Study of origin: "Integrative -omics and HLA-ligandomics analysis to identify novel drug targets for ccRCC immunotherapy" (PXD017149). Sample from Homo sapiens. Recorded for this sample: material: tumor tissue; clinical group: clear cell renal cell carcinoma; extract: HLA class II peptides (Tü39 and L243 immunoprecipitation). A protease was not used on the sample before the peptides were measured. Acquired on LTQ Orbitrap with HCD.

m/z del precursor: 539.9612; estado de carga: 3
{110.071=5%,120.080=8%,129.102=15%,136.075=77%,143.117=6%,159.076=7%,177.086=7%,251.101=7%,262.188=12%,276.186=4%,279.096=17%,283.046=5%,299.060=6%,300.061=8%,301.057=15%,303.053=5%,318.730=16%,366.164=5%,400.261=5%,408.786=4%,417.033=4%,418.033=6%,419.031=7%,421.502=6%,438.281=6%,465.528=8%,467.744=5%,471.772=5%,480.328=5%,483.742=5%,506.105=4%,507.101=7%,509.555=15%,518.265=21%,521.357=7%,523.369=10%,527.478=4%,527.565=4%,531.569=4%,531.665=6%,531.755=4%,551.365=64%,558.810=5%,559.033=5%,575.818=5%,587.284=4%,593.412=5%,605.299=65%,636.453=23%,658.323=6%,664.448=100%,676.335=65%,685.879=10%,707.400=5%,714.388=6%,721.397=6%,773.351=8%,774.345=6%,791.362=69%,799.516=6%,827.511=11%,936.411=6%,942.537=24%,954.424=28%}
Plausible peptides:
#1 APRLLIYDASNRATG (0.99)
Modified residues: none
Chemical formula: C70H116N22O22
Backbone bonds with an ion: 9 of 14
Observed mass: 1616.862 Da
Peak annotations:
| m/z | ion |
|---|---|
| 136.08 | immonium Y |
| 159.08 | y2-H2O |
| 177.09 | y2 |
| 251.10 | int YD-CO |
| 276.19 | b5++ |
| 279.10 | int YD |
| 438.28 | b4 |
| 471.77 | b8++ |
| 480.33 | int PRLL |
| 518.27 | y5 |
| 523.37 | a5 |
| 551.37 | b5 |
| 587.28 | y6-H2O |
| 593.41 | int PRLLI |
| 605.30 | y6 |
| 636.45 | a6 |
| 658.32 | y7-H2O |
| 664.45 | b6 |
| 676.34 | y7 |
| 685.88 | b12++ |
| 721.40 | b13++ |
| 773.35 | y8-H2O |
| 791.36 | y8 |
| 799.52 | a7 |
| 827.51 | b7 |
| 936.41 | y9-H2O |
| 942.54 | b8 |
| 954.42 | y9 |